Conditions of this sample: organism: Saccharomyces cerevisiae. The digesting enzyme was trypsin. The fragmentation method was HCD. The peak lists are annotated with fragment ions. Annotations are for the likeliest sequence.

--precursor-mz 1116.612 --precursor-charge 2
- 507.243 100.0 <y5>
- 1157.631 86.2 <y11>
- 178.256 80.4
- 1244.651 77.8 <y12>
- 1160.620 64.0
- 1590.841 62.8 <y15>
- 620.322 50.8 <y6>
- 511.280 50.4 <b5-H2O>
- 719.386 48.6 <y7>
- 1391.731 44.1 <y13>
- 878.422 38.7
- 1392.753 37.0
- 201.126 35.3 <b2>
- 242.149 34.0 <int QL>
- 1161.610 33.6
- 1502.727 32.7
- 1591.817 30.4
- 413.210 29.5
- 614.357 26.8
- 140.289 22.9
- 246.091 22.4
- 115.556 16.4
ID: SIISQLAQFSPDIIVIGTSDK (confidence 0.90)
Mods: none
Bonds covered: 8 of 20
Neutral mass: 2231.209 Da